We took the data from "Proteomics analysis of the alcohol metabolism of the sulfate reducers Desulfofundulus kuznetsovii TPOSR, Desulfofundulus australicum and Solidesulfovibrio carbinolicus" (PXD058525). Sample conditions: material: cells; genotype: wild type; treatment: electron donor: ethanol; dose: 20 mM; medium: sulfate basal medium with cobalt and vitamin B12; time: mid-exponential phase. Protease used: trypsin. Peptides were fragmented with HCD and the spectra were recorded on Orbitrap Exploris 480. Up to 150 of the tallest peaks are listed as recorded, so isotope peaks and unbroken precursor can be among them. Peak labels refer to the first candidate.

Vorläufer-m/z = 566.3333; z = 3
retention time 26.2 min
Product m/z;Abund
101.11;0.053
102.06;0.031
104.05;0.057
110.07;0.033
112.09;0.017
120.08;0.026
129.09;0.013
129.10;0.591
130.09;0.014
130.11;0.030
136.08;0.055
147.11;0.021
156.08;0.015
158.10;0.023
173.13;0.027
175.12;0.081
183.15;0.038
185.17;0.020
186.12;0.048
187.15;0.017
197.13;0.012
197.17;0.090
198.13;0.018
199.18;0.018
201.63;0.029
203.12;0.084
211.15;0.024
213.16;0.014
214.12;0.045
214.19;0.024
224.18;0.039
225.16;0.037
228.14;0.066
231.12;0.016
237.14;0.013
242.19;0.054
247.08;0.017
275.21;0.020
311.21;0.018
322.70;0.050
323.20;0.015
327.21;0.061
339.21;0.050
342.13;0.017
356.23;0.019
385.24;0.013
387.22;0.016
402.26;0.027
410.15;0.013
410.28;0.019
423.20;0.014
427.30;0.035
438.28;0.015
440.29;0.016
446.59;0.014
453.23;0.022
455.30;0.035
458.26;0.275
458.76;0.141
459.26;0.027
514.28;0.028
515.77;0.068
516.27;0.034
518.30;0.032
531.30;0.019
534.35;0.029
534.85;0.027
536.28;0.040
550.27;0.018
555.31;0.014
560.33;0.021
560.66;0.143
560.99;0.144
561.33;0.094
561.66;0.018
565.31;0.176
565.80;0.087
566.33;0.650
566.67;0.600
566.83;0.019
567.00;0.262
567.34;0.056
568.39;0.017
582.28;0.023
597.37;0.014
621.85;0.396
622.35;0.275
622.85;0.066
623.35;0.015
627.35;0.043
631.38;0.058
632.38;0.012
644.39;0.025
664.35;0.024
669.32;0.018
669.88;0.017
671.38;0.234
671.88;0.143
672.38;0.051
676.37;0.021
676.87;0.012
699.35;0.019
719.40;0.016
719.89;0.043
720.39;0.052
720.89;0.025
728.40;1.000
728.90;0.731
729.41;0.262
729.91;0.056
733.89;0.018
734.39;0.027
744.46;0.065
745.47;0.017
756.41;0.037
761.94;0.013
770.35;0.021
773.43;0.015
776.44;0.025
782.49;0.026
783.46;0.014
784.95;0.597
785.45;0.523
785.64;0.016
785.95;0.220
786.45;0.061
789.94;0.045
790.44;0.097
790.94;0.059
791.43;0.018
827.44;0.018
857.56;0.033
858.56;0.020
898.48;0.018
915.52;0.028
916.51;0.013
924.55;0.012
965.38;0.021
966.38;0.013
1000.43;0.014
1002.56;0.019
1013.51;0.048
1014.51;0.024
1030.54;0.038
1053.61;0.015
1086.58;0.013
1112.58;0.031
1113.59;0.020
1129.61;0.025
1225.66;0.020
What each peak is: 175.12 [y1 +R], 402.26 [y3 +AR], 201.63 [y3++], 531.30 [y4 +E], 644.39 [y5 +L], 322.70 [y5++], 773.43 [y6 +E], 387.22 [y6++], 915.52 [y8 +AA], 458.26 [y8++], 1030.54 [y9 +D], 515.77 [y9++], 1129.61 [y10 +V], 621.85 [y11++ +L], 671.38 [y12++ +V], 728.40 [y13++ +N], 784.95 [y14++ +L], 242.19 [b2 +KL], 356.23 [b3 +N], 455.30 [b4 +V], 568.39 [b5 +L], 782.49 [b7 +VD], 924.55 [b9 +AA], 1053.61 [b10 +E], 761.94 [b14++], 385.24 [y3-NH3], 514.28 [y4-NH3], 627.35 [y5-NH3], 756.41 [y6-NH3], 827.44 [y7-NH3], 898.48 [y8-NH3], 1013.51 [y9-NH3], 1112.58 [y10-NH3], 1225.66 [y11-NH3], 719.40 [y13-H2O++], 719.89 [y13-NH3++], 776.44 [y14-NH3++], 224.18 [b2-H2O], 225.16 [b2-NH3], 339.21 [b3-NH3], 438.28 [b4-NH3], 518.30 [b10-H2O++], 101.11 [a1], 214.19 [a2], 427.30 [a4], 560.33 [precursor-H2O+++], 560.66 [precursor-NH3+++], 566.33 [precursor+++], 185.17 [VL-CO internal], 186.12 [NV-CO internal], 213.16 [VL internal], 214.12 [NV internal], 228.14 [LN internal], 327.21 [LNV internal], 440.29 [LNVL internal], 102.06 [immonium E], 112.09 [immonium R-NH3], 323.20 [y5++ isotope], 458.76 [y8++ isotope], 459.26 [y8++ 2nd isotope], 516.27 [y9++ isotope], 560.99 [precursor-NH3+++ isotope], 561.33 [precursor-NH3+++ 2nd isotope], 566.67 [precursor+++ isotope], 567.00 [precursor+++ 2nd isotope], 622.35 [y11++ isotope], 622.85 [y11++ 2nd isotope], 671.88 [y12++ isotope], 672.38 [y12++ 2nd isotope], 720.39 [y13-NH3++ isotope], 720.89 [y13-NH3++ 2nd isotope], 728.90 [y13++ isotope], 729.41 [y13++ 2nd isotope], 729.91 [y13++ 3rd isotope], 785.45 [y14++ isotope], 785.95 [y14++ 2nd isotope], 786.45 [y14++ 3rd isotope], 1014.51 [y9-NH3 isotope], 1113.59 [y10-NH3 isotope]
Shortlist:
1. KLNVLVDAAELEARR: 0.99
PTMs: none
Calculated monoisotopic mass: 1695.9632 Da
Backbone bonds with an ion: 12 of 14
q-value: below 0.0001